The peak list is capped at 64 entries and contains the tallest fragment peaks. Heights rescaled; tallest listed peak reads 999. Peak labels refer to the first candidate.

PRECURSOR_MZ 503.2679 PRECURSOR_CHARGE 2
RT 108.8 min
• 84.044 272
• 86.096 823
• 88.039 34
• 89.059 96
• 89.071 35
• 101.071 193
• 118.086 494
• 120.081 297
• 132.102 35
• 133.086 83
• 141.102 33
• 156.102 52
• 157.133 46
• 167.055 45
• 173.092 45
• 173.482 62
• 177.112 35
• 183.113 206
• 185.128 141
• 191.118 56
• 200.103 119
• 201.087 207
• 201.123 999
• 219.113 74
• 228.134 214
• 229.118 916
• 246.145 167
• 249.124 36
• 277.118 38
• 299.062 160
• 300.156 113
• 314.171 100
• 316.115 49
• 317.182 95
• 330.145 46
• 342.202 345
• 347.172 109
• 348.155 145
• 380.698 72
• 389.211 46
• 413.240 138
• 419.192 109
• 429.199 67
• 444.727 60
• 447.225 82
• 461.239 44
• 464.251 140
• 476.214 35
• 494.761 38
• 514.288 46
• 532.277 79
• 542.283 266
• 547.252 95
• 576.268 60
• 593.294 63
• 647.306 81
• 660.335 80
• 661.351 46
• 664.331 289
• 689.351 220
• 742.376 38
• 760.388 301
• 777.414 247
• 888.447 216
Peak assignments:
118.086: y(1) +V
246.145: y(2) +Q
317.182: y(3) +A
464.251: y(4) +F
593.294: y(5) +E
664.331: y(6) +A
777.414: y(7) +I
229.118: b(2) +DL
342.202: b(3) +I
413.240: b(4) +A
542.283: b(5) +E
689.351: b(6) +F
760.388: b(7) +A
888.447: b(8) +Q
228.134: y(2)-H2O
300.156: y(3)-NH3
447.225: y(4)-NH3
576.268: y(5)-NH3
647.306: y(6)-NH3
742.376: b(7)-H2O
88.039: a(1)
201.123: a(2)
514.288: a(5)
157.133: int IA-CO
173.092: int AE-CO
185.128: int IA
191.118: int FA-CO
200.103: int AQ
201.087: int AE
219.113: int FA
249.124: int EF-CO
277.118: int EF
314.171: int IAE
330.145: int AEF-H2O
347.172: int FAQ
348.155: int AEF
419.192: int AEFA
461.239: int IAEF
476.214: int EFAQ
84.044: imm E-H2O
86.096: imm L/I
101.071: imm Q
120.081: imm F
Possible peptides:
1. DLIAEFAQV (very strong, 99%)
Modified residues: none; Error: +3.4 ppm; Backbone bonds with an ion: 7 of 8; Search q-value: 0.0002; Source protein: Aladin (AAAS, Q9NRG9); Position in protein: 138-146; Measured neutral mass: 1004.521 Da; Stretches of unproven order: D1-L2

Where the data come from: The specimen is from Homo sapiens. The sample: run type: fraction series; strain: SK-N-MC expressing HLA-A*02:01; material: cells; health: Ewing sarcoma; treatment: interferon gamma; dose: 100 IU/mL; time: 24 h; extract: HLA class I peptides (bb7.2 immunoprecipitation); fraction: 3. These peptides were analyzed without prior protease digestion. Data were collected with HCD fragmentation on Orbitrap Fusion.